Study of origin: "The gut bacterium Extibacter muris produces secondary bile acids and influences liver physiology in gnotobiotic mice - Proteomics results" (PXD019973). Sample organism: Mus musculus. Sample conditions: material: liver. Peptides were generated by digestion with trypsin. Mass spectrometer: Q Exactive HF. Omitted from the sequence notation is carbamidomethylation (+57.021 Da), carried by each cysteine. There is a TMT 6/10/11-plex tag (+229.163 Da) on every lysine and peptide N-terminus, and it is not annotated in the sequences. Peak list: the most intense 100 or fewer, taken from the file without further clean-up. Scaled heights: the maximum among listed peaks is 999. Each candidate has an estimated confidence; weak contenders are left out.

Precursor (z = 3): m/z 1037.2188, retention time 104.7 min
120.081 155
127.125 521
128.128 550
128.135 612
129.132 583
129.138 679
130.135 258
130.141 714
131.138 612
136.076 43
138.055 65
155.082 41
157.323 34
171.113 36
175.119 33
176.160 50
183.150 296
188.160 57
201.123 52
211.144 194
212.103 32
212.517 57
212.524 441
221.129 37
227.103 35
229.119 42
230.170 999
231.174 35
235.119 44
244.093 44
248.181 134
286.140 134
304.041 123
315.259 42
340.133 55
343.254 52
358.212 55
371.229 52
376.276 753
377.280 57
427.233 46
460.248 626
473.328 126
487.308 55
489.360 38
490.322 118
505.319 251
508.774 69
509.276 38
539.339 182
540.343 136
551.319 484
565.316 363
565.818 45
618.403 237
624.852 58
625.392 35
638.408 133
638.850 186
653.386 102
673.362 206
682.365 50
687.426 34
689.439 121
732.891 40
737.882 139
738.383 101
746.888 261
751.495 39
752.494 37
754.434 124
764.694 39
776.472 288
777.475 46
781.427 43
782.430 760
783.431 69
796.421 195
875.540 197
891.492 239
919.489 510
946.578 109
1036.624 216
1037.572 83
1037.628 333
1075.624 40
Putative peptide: LFYEHPIFSEVISDQEAVSALEK (confidence 99%)
PTMs: only the fixed ones
Elemental formula: C138[13C]8H223N29[15N]2O43
Calculated mass: 3108.6425 Da
Precursor error: -2.6 ppm
Explained intensity: 79%
Bond coverage: 19 of 22
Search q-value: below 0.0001
From protein: L-serine dehydratase/L-threonine deaminase (Sds, Q8VBT2)
Protein's organism: Mus musculus
Precursor neutral mass: 3108.635 Da
Residues whose order the peaks leave open: I12-Q15
Matched peaks:
mz,ion
376.276,y1
505.319,y2
618.403,y3
689.439,y4
776.472,y5
875.540,y6
946.578,y7
1075.624,y8
343.254,b1
490.322,b2
653.386,b3
782.430,b4
919.489,b5
460.248,b5++
508.774,b6++
565.316,b7++
638.850,b8++
682.365,b9++
746.888,b10++
796.421,b11++
487.308,y2-H2O
673.362,b9-H2O++
737.882,b10-H2O++
315.259,a1
625.392,a3
754.434,a4
891.492,a5
171.113,int(AV)
183.150,int(PI-CO)
201.123,int(IS)
211.144,int(PI)
229.119,int(EV)
235.119,int(HP)
244.093,int(DQ)
358.212,int(PIF)
371.229,int(VSAL)
120.081,imm. F
136.076,imm. Y
230.170,intact tag
127.125,reporter
128.128,reporter
128.135,reporter
129.132,reporter
129.138,reporter
130.135,reporter
130.141,reporter
131.138,reporter
231.174,intact tag M+1
377.280,y1 M+1
509.276,b6++ M+1
565.818,b7++ M+1
738.383,b10-H2O++ M+1
777.475,y5 M+1
783.431,b4 M+1